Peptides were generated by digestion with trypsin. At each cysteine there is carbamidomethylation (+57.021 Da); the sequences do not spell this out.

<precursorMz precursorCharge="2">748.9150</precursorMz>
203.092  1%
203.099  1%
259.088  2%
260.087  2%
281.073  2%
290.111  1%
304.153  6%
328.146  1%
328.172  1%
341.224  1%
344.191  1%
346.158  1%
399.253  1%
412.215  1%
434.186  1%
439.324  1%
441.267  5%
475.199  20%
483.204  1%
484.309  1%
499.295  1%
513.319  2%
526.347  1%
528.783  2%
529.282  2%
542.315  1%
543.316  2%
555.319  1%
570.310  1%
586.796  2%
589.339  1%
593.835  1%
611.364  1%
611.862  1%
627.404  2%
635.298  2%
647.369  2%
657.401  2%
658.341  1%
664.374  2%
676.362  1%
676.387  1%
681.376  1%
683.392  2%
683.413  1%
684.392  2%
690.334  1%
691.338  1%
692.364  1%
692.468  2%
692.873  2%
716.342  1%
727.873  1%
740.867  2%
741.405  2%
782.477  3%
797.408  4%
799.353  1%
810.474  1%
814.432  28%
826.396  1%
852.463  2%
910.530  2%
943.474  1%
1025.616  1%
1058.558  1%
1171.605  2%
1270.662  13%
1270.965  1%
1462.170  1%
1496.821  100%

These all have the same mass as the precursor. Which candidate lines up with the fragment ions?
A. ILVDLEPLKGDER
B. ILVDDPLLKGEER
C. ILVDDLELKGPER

Which one? A, ILVDLEPLKGDER. For the b and y ions, the match counts are 8 for A, 5 for B and 5 for C.

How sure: high, 99%
Peak assignments:
- 304.153: y2
- 441.267: b4
- 528.783: y9++
- 529.282: y9++ isotope
- 683.392: b6
- 692.364: y12++
- 797.408: y7-NH3
- 814.432: y7
- 943.474: y8
- 1171.605: y10
- 1270.662: y11
- 1496.821: p